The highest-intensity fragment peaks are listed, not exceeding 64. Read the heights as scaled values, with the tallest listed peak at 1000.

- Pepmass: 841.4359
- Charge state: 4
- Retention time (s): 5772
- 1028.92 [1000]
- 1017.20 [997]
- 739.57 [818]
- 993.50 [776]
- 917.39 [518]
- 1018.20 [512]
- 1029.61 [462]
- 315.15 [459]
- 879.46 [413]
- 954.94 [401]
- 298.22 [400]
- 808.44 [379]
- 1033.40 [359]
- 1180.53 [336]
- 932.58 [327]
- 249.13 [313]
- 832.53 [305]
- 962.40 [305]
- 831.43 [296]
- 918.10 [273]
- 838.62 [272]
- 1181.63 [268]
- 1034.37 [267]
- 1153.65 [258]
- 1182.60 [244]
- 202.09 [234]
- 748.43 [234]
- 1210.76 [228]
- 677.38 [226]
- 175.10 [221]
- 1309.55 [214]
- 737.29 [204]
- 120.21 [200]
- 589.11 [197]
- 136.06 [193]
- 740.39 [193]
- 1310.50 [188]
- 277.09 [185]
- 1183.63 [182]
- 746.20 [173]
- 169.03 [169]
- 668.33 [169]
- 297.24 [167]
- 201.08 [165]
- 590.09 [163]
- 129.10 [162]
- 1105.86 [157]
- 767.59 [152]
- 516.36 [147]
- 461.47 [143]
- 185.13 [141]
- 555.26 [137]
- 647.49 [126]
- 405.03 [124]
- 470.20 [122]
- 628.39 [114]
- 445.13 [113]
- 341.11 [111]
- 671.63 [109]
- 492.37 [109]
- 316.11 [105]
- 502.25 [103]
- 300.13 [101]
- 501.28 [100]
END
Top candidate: NSLADLDSQLQEQERIINISYALASEASKR, secure
Theoretical neutral mass: 3361.7114 Da
Error: +0.9 ppm
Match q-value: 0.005
Measured neutral mass: 3361.714 Da
Fragment assignments:
| m/z | ion |
|---|---|
| 136.06 | Y immonium |
| 175.10 | y1 |
| 185.13 | b2-NH3 |
| 202.09 | b2 |
| 297.24 | b3-H2O |
| 298.22 | b3-NH3 |
| 315.15 | b3 |
| 461.47 | y4 |
| 501.28 | b5 |
| 677.38 | y6 |
| 748.43 | y7 |
| 917.39 | y24+++ |
| 932.58 | y9 |
| 954.94 | y25+++ |
| 993.50 | y26+++ |
| 1017.20 | y27+++ |
| 1153.65 | y20++ |

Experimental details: Sample organism: Mus musculus. The sample: strain: TX1072 female embryonic stem cell line or derived clone; material: embryonic stem cell nuclear extract; extract: anti-FLAG immunoprecipitation, on-bead digest. Digestion of the proteins employed trypsin. Instrument: Orbitrap Fusion, HCD. Low-resolution MS/MS; allow 0.5 m/z on fragment masses.